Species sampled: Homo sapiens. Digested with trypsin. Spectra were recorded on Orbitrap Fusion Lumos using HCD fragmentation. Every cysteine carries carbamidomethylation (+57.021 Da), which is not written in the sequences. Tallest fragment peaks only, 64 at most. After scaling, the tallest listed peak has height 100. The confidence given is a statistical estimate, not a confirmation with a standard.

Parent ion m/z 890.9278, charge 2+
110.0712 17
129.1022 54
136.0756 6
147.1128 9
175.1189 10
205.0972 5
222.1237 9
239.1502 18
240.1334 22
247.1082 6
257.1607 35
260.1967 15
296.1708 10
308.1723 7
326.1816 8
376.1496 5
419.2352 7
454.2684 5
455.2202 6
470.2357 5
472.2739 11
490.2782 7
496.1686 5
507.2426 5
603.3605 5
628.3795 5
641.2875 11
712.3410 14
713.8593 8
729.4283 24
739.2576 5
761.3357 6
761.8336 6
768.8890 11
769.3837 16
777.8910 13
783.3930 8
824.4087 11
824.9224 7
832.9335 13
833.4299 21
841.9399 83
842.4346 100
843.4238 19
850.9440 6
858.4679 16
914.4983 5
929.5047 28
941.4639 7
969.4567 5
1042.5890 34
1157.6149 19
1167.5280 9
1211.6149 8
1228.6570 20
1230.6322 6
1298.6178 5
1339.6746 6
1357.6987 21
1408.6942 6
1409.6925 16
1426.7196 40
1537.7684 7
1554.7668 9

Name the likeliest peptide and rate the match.
KQS(+79.97)EADLAETRPDLK, very high, 99%

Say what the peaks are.
129.10 y(1)-H2O, 147.11 y(1), 239.15 b(2)-H2O, 240.13 b(2)-NH3, 257.16 b(2), 260.20 y(2), 326.18 b(3)-H3PO4, 454.27 y(4)-H2O, 455.22 b(4)-H3PO4, 470.24 int TRPD, 472.27 y(4), 628.38 y(5), 641.29 b(6)-H3PO4, 712.34 b(13)-H3PO4(2+), 713.86 y(13)-H3PO4(2+), 729.43 y(6), 739.26 b(6), 761.34 b(13)(2+), 761.83 b(13)(2+) M+1, 768.89 b(14)-H3PO4(2+), 769.38 b(14)-H3PO4(2+) M+1, 777.89 y(14)-H3PO4(2+), 841.94 precursor-H3PO4(2+), 842.43 precursor-H3PO4(2+) M+1, 858.47 y(7), 929.50 y(8), 1042.59 y(9), 1157.61 y(10), 1228.66 y(11), 1339.67 y(12)-H2O, 1357.70 y(12), 1426.72 y(13)-H3PO4, 1554.77 y(14)-H3PO4

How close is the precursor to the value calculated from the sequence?
+0.4 ppm, based on a calculated m/z of 890.9275.

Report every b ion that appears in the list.
b2, b6 and b13.

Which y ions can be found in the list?
y1, y2, y4, y5, y6, y7, y8, y9, y10, y11 and y12.

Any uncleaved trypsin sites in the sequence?
n = 1; after K1.